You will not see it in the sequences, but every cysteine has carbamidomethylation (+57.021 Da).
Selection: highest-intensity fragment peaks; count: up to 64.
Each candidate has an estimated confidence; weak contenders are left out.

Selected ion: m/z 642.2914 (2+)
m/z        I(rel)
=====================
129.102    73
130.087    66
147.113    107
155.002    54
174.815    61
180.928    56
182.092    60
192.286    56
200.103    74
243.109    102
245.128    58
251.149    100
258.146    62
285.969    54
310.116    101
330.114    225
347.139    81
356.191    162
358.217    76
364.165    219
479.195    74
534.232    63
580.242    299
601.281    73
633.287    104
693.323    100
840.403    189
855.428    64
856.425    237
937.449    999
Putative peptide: QAM(ox)PFITDGCK (very high, 99%)
Mods: oxidation on M3
Bonds covered: 8 of 10
Protein's organism: Trichoplusia ni
Precursor neutral mass: 1282.568 Da
Peak labels:
129.102	y1-H2O
130.087	y1-NH3
147.113	y1
182.092	b2-H2O
200.103	b2
245.128	int. PF
330.114	b3-NH3
347.139	b3
364.165	y3
479.195	y4
534.232	y9-NH3^2
580.242	y5
633.287	prec-H2O^2
693.323	y6
840.403	y7
856.425	b8-CH4SO
937.449	y8

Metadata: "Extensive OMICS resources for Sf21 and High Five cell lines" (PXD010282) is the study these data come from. Species in the dataset: Spodoptera frugiperda and Trichoplusia ni. Proteolysis was carried out with trypsin. Fragments with a clear isotope pattern were recalculated as singly charged ions.